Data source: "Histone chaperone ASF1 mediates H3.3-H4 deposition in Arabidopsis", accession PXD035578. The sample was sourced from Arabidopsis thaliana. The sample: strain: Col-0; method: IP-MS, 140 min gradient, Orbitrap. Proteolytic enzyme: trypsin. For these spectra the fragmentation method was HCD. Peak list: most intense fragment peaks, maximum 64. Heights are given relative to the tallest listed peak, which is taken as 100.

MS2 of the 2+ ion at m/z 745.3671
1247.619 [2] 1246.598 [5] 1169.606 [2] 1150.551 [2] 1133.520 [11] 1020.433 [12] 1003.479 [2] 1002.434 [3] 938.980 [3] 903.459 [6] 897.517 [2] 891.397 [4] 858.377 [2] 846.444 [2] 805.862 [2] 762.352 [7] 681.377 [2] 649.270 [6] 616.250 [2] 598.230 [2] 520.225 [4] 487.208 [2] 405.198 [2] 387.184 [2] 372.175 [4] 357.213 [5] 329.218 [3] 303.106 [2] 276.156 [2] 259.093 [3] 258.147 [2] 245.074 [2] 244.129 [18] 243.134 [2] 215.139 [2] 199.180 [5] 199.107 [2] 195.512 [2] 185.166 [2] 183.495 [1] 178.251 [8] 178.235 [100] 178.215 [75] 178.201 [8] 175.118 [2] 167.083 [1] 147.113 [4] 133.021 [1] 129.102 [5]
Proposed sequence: SGVIIEEIEDEEK [0.99]
Monoisotopic mass: 1488.7195 Da; Mass error: +0.1 ppm; Matched intensity: 28%; Cleavages seen: 10 of 12; Stretches of unproven order: S1-V3
Assigned peaks: 129.10: y1-H2O, 147.11: y1, 244.13: b3, 258.15: y2-H2O, 276.16: y2, 329.22: a4, 357.21: b4, 372.18: int IEE, 387.18: y3-H2O, 405.20: y3, 520.23: y4, 649.27: y5, 762.35: y6, 891.40: y7, 1002.43: y8-H2O, 1020.43: y8, 1133.52: y9, 1246.60: y10